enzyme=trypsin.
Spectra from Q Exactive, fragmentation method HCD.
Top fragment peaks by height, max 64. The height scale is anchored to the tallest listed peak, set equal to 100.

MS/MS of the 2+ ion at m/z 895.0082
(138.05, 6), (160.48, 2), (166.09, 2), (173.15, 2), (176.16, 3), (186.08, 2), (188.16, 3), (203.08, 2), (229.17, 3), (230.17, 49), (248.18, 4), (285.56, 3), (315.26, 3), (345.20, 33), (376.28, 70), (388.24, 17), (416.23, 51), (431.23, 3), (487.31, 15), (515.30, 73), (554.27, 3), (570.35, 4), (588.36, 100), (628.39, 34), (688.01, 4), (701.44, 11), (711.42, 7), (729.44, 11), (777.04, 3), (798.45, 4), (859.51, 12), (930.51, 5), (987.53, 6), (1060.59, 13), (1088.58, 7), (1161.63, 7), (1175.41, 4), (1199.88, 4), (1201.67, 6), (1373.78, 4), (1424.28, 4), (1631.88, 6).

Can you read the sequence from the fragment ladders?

From precursor m/z 895.0082 and charge 2+, the neutral mass comes to 1788.002 Da.

y ions: C-terminus first, starting mass water plus a proton (19.018):
y1 376.28: +357.26 = K(+229.16)
y3 588.36: +212.08 = a gap that may be D + P (this step gives no order)
y4 701.44: +113.08 = L/I
y6 859.51: +158.07 = a gap that may be A + S, or G + T (this step gives no order)
y8 1060.59: +201.08 = a gap that may be N + S (this step gives no order)
y9 1161.63: +101.04 = T
y11 1373.78: +212.15 = a gap that may be L/I + V (this step gives no order)
What remains between the final y ion and the whole peptide (MH+)? 415.23 = a gap that may be W, or A + D, or E + G, after taking off the terminal +229.16 (this step gives no order)

In the b series, reading runs from the N-terminus and begins at a proton (1.007):
b1 345.20: +344.19 = D with the terminal +229.16
b2 416.23: +71.03 = A
b3 515.30: +99.07 = V
b4 628.39: +113.09 = L/I
b5 729.44: +101.05 = T
b7 930.51: +201.07 = a gap that may be N + S (this step gives no order)
b8 987.53: +57.02 = G
b9 1088.58: +101.05 = T
b10 1201.67: +113.09 = L/I
MH+ minus water minus the last b ion: 569.33 = residues left unassigned

These steps get as far as [+229.1629]-DAVLT{201.07}GTL{212.08}K[+229.1629], leaving the gaps open. Each L may be isoleucine.

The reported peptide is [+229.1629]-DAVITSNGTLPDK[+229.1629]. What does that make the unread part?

201.07: SN, 201.075 by calculation
212.08: PD, 212.080 by calculation
Peptide mass: 1788.003 Da (calculated).

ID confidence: almost certain
Marked peaks:
230.17	tag ion
345.20	b1
376.28	y1
388.24	a2
416.23	b2
487.31	a3
515.30	b3
570.35	y3-18
588.36	y3
628.39	b4
701.44	y4
711.42	b5-18
729.44	b5
798.45	b6-18
859.51	y6
930.51	b7
987.53	b8
1060.59	y8
1088.58	b9
1161.63	y9
1201.67	b10
1373.78	y11